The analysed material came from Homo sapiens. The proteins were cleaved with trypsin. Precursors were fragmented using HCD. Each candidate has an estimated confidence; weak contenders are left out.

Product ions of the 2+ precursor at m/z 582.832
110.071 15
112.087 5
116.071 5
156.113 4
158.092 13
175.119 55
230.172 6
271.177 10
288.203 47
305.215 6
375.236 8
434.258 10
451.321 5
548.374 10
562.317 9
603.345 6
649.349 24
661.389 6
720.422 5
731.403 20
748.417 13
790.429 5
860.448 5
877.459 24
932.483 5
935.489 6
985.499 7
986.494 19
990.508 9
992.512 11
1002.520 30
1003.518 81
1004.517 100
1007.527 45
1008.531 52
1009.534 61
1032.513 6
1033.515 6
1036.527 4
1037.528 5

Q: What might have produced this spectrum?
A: [TMTpro]-ESQVELR (85%)

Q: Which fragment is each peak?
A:
- 112.087: imm(R-NH3)
- 158.092: y1-NH3
- 175.119: y1
- 271.177: y2-NH3
- 288.203: y2
- 305.215: intact tag
- 434.258: b1
- 649.349: b3
- 720.422: a4
- 731.403: y6
- 748.417: b4
- 877.459: b5

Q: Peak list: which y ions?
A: y1, y2 and y6.

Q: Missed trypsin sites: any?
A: There are none.

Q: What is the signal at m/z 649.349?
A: That's b3 at m/z 649.349, in other words the first 3 residues (ESQ), charge 1+.